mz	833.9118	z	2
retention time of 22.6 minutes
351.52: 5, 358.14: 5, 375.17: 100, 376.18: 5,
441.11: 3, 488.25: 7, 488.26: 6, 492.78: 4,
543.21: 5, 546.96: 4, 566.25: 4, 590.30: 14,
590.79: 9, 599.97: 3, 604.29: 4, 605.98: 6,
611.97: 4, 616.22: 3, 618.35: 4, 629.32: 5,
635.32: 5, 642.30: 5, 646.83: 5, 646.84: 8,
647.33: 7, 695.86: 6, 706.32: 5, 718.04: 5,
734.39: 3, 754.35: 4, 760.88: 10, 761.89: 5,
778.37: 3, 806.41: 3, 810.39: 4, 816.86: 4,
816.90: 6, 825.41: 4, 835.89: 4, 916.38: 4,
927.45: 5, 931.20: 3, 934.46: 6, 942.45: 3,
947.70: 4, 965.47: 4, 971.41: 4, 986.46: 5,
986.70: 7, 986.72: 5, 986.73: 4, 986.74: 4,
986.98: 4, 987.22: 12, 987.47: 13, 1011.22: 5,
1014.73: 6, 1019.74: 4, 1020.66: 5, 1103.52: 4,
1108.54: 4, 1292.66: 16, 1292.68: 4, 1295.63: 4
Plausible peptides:
#1 LHGEESRADIAIPMQ, probable
PTMs: none
Elemental formula: C70H115N21O24S
Theoretical neutral mass: 1665.8145 Da
Backbone bonds with an ion: 5 of 14
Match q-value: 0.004
Order not shown by the fragments: L1-E5, S6-I10, P13-M14
What each peak is: 358.14 -> y3-NH3, 375.17 -> y3, 488.25 -> y4, 566.25 -> b5, 590.30 -> b11(2+), 646.83 -> b12(2+), 647.33 -> b12(2+) M+1, 760.88 -> b14(2+), 825.41 -> p-NH3(2+), 1108.54 -> b10, 1292.66 -> b12

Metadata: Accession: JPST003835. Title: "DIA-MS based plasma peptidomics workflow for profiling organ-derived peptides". The specimen is from Mus musculus. No protease digestion was performed before the peptides were measured. Acquisition was done on timsTOF HT.